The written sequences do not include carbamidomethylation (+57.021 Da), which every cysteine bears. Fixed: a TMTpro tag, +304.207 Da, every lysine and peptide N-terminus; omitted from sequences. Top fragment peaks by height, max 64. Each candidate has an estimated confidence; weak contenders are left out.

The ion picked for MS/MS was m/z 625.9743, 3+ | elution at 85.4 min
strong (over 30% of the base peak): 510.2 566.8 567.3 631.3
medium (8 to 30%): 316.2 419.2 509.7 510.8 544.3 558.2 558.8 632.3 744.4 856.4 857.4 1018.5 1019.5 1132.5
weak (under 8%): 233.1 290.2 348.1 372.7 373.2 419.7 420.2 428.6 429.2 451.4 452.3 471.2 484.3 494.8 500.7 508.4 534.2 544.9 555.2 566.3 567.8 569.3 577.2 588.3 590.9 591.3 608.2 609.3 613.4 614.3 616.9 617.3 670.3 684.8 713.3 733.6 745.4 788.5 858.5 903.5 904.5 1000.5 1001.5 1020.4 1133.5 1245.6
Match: SYDWYLLPDEDR (0.99)
Modifications: only the fixed ones; Elemental formula: C80[13C]7H123N17[15N]2O27; Mass error: -0.0 ppm; Matched intensity: 59%; Bonds covered: 9 of 11; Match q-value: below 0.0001; From protein: Coproheme decarboxylase (chdC, A0A291QIC1); Species: Streptomyces formicae; Order not shown by the fragments: S1-Y2, D11-R12
What each peak is: 290.2 -> y2 | 316.2 -> y5²⁺ | 372.7 -> y6²⁺ | 419.2 -> y3 | 429.2 -> y7²⁺ | 510.8 -> y8²⁺ | 534.2 -> y4 | 555.2 -> b2 | 558.2 -> b6-H2O²⁺ or b6-NH3²⁺ | 566.8 -> b6²⁺ | 631.3 -> y5 | 632.3 -> y5 isotope | 670.3 -> b3 | 744.4 -> y6 | 745.4 -> y6 isotope | 856.4 -> b4 | 857.4 -> y7 | 858.5 -> y7 isotope | 1019.5 -> b5 | 1132.5 -> b6 | 1133.5 -> b6 isotope | 1245.6 -> b7

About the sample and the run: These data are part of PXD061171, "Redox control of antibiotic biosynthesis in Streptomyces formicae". The biological material was derived from Streptomyces formicae. Enzymatic digestion was performed using trypsin. Setup: Orbitrap Eclipse, CID. Fragment tolerance: 0.5 m/z.